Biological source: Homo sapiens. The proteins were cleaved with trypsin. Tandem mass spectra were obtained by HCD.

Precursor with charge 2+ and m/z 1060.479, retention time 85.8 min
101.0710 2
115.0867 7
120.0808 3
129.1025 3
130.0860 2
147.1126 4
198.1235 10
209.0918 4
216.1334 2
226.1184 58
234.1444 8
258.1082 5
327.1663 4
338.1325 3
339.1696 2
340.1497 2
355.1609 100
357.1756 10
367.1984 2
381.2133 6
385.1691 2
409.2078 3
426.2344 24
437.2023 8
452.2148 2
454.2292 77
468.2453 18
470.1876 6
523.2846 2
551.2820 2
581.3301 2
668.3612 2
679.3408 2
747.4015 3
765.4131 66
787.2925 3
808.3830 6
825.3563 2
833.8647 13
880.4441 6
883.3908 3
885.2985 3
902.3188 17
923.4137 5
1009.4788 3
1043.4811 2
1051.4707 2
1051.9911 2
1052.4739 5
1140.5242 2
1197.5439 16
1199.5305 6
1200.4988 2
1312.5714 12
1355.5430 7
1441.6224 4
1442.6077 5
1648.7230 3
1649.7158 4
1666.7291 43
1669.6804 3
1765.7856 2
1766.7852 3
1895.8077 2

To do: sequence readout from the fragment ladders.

The precursor at m/z 1060.479, charge 2+, has a neutral mass of 2118.943 Da.

y ladder from the C-terminus, baseline water + proton = 19.018:
y1 147.1126: +128.0948 = K
y2 234.1444: +87.0318 = S
y3 381.2133: +147.0689 = F
y4 468.2453: +87.0320 = S
y5 581.3301: +113.0848 = L/I
y6 668.3612: +87.0311 = S
y7 765.4131: +97.0519 = P
y8 880.4441: +115.0310 = D
y9 1009.4788: +129.0347 = E
y10 1140.5242: +131.0454 = M
y11 1197.5439: +57.0197 = G
y12 1312.5714: +115.0275 = possibly D
y13 1441.6224: +129.0510 = E
y15 1666.7291: +225.1067 = a gap (could be P + Q, in either order)
y16 1765.7856: +99.0565 = V
Remaining mass between the last y ion and MH+: 354.17 = residues left unassigned

Reading the b ions from the N-terminus, with a proton (1.007) as the start:
b2 226.1184: +225.1111 = a gap (could be P + Q, in either order)
b3 355.1609: +129.0425 = E
b4 454.2292: +99.0683 = V
b5 551.2820: +97.0528 = P
b6 679.3408: +128.0588 = Q
b7 808.3830: +129.0422 = E
b8 923.4137: +115.0307 = possibly D
b 1355.5430: +432.1293 = residues left unassigned

Together the steps give [225.1111]EVPQE[115.0307]GMEDPSLSFSK, with each open stretch written as its mass. Leu and Ile weigh the same, so both are written L.

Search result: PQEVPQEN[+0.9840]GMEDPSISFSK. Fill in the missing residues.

The gap of 225.1111 is PQ, calculated 225.111.
The gap of 115.0307 is N[+0.9840], calculated 115.027.
Calculated mass 2118.942 Da; observed 2118.943 Da.

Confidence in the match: near certain
Fragment matches:
mz,ion
147.1126,y1+ +K
234.1444,y2+ +S
381.2133,y3+ +F
468.2453,y4+ +S
581.3301,y5+ +I
668.3612,y6+ +S
765.4131,y7+ +P
880.4441,y8+ +D
1009.4788,y9+ +E
1140.5242,y10+ +M
1197.5439,y11+ +G
1312.5714,y12+ +N[+0.9840]
1441.6224,y13+ +E
1666.7291,y15+ +PQ
833.8647,y15++
1765.7856,y16+ +V
226.1184,b2+ +PQ
355.1609,b3+ +E
454.2292,b4+ +V
551.2820,b5+ +P
679.3408,b6+ +Q
808.3830,b7+ +E
923.4137,b8+ +N[+0.9840]
1355.5430,b12+
129.1025,y1-H2O+
130.0860,y1-NH3+
216.1334,y2-H2O+
747.4015,y7-H2O+
1648.7230,y15-H2O+
825.3563,y15-NH3++
209.0918,b2-NH3+
338.1325,b3-NH3+
437.2023,b4-NH3+
198.1235,a2+
327.1663,a3+
426.2344,a4+
523.2846,a5+
1051.4707,prec-H2O++
258.1082,internal QE
357.1756,internal QEV
470.1876,internal PQEN[+0.9840]
101.0710,Q immonium
120.0808,F immonium
1649.7158,y15-H2O+ 13C
1766.7852,y16+ 13C